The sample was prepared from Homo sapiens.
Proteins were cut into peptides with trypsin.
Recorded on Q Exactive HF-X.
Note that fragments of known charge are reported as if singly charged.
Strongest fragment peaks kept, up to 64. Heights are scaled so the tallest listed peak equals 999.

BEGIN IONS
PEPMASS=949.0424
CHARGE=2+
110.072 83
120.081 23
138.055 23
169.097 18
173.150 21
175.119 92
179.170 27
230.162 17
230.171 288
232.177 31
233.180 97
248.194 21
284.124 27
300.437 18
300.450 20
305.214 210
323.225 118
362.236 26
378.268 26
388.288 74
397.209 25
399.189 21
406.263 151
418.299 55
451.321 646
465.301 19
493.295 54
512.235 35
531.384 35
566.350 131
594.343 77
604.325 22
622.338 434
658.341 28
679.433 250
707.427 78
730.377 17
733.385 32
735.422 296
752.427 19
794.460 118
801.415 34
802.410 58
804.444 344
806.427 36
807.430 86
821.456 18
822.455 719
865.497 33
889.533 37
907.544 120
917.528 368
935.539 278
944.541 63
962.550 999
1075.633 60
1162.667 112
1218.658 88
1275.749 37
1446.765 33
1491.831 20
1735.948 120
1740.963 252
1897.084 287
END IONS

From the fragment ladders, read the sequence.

A neutral mass of 1896.070 Da follows from the precursor at m/z 949.0424 with charge 2+.

y series, read from the C-terminus, starting from water plus a proton (19.018):
y1 451.321: +432.303 = K(+304.21)
y2 566.350: +115.029 = D
y3 679.433: +113.083 = L/I
y4 794.460: +115.027 = D
y5 865.497: +71.037 = A
y6 962.550: +97.053 = P
y7 1075.633: +113.083 = L/I
y8 1162.667: +87.034 = S
y9 1275.749: +113.082 = L/I
y11 1491.831: +216.082 = a gap that fits D + T, or E + S (order open)
Gap from the last y ion to MH+: 405.25 = T with the terminal +304.21

b ladder, read from the N-terminal end, beginning with a proton (1.007):
b1 406.263: +405.256 = T with the terminal +304.21
b2 493.295: +87.032 = S
b3 622.338: +129.043 = E
b4 735.422: +113.084 = L/I
b5 822.455: +87.033 = S
b6 935.539: +113.084 = L/I
b? 1218.658: +283.119 = a gap that fits P + W (order open)
b? 1446.765: +228.107 = a gap that fits D + L/I, or E + V, or M + P (order open)
Going from the last b ion to the whole peptide (MH+ minus water): 432.30 = K(+304.21)

The spectrum matches [+304.2071]-TSEISIPADLDK[+304.2071], whose calculated mass is 1896.070 Da. Caveat: nothing in these steps tells L from I.

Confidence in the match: secure, 99%
Peak identities: 451.321 = y1, 566.350 = y2, 679.433 = y3, 794.460 = y4, 865.497 = y5, 962.550 = y6, 1075.633 = y7, 1162.667 = y8, 1275.749 = y9, 1491.831 = y11, 406.263 = b1, 493.295 = b2, 622.338 = b3, 735.422 = b4, 822.455 = b5, 935.539 = b6, 1218.658 = b9, 1446.765 = b11, 944.541 = y6-H2O, 604.325 = b3-H2O, 804.444 = b5-H2O, 917.528 = b6-H2O, 378.268 = a1, 465.301 = a2, 594.343 = a3, 707.427 = a4, 907.544 = a6, 1897.084 = parent, 169.097 = internal-PA, 284.124 = internal-PAD, 397.209 = internal-IPAD, 512.235 = internal-PADLD, 305.214 = tag ion